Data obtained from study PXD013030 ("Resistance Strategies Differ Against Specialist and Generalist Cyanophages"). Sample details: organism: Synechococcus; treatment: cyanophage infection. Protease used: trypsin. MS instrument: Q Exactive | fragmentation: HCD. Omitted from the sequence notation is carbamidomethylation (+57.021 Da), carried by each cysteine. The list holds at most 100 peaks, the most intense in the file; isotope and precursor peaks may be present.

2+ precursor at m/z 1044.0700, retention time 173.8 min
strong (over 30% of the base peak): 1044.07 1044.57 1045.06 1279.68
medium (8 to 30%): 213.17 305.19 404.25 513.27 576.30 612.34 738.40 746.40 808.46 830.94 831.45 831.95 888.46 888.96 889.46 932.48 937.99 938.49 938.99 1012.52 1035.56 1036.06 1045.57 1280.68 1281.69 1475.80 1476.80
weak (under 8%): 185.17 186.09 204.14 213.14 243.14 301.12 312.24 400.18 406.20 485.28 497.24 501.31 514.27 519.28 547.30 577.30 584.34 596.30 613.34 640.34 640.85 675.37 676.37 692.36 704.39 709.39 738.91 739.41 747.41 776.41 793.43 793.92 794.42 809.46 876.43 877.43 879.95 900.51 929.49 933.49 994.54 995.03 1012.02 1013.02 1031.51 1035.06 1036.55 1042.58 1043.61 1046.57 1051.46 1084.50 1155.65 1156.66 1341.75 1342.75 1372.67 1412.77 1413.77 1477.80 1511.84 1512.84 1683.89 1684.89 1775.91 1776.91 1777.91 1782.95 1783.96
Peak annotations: y4 = 404.25 | y5 = 519.28 | y6 = 576.30 | y7 = 675.37 | y8 = 746.40 | y9 = 932.48 | y12 = 1279.68 | y12^2+ = 640.34 | y14 = 1475.80 | y14^2+ = 738.40 | y16^2+ = 830.94 | y17 = 1775.91 | y17^2+ = 888.46 | y18^2+ = 937.99 | y19^2+ = 994.54 | b6 = 612.34 | b7 = 709.39 | b8 = 808.46 | b11 = 1155.65 | b13 = 1412.77 | b14 = 1511.84 | b16 = 1683.89 | b17 = 1782.95 | y15-H2O^2+ = 793.43 | y15-NH3^2+ = 793.92 | y17-NH3^2+ = 879.95 | y18-NH3^2+ = 929.49 | b7-NH3 = 692.36 | a6 = 584.34 | p-H2O^2+ = 1035.06 | p-NH3^2+ = 1035.56 | p^2+ = 1044.07 | internal-VN[Deamidated]GQ = 400.18 | internal-PHLWAV = 704.39 | y6 M+1 = 577.30 | b6 M+1 = 613.34 | y12^2+ M+1 = 640.85 | y7 M+1 = 676.37 | y14^2+ M+1 = 738.91 | y14^2+ M+2 = 739.41 | y8 M+1 = 747.41 | y15-NH3^2+ M+1 = 794.42 | b8 M+1 = 809.46 | y16^2+ M+1 = 831.45 | y16^2+ M+2 = 831.95 | y17^2+ M+1 = 888.96 | y17^2+ M+2 = 889.46 | y9 M+1 = 933.49 | y18^2+ M+1 = 938.49 | y18^2+ M+2 = 938.99 | y19^2+ M+1 = 995.03 | p-NH3^2+ M+1 = 1036.06 | p^2+ M+1 = 1044.57 | p^2+ M+2 = 1045.06 | p^2+ M+3 = 1045.57 | b11 M+1 = 1156.66 | y12 M+1 = 1280.68 | y12 M+2 = 1281.69 | b13 M+1 = 1413.77 | y14 M+1 = 1476.80 | y14 M+2 = 1477.80 | b14 M+1 = 1512.84 | b16 M+1 = 1684.89 | y17 M+1 = 1776.91 | y17 M+2 = 1777.91 | b17 M+1 = 1783.96
Interpretation: VLVN[Deamidated]GQPVPHLWAVGDVTGK (0.99)
Formula: C96H151N25O27 | Mass error: +2.1 ppm | Bond coverage: 14 of 19 | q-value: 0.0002 | Observed mass: 2086.125 Da | Order taken from the database: G5-Q6, P9-L11, T18-K20